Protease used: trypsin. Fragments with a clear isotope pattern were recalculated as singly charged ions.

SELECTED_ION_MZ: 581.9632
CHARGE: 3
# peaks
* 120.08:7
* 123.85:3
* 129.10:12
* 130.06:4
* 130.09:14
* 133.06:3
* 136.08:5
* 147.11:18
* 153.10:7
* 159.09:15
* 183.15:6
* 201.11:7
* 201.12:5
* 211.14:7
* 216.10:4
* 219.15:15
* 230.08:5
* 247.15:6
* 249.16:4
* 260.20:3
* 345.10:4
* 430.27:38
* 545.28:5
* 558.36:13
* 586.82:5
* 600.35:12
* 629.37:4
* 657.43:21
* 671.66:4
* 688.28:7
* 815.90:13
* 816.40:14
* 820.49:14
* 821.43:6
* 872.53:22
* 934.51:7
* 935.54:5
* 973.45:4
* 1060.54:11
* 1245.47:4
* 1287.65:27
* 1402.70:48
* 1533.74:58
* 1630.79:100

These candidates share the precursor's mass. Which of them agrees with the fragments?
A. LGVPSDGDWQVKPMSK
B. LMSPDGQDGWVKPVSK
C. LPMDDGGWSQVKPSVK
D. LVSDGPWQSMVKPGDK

Best fit: C
The b and y ions that match come to 3 for A, 6 for B, 11 for C and 3 for D.

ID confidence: high
Identified fragments: 129.10 -> y1-H2O, 130.09 -> y1-NH3, 147.11 -> y1, 159.09 -> W immonium, 183.15 -> a2, 211.14 -> b2, 216.10 -> int. SQ, 230.08 -> int. DGG, 345.10 -> int. DDGG, 430.27 -> y4, 558.36 -> y5, 586.82 -> y11^2+, 657.43 -> y6, 815.90 -> y15^2+, 816.40 -> y15^2+ M+1, 872.53 -> y8, 1402.70 -> y13, 1533.74 -> y14, 1630.79 -> y15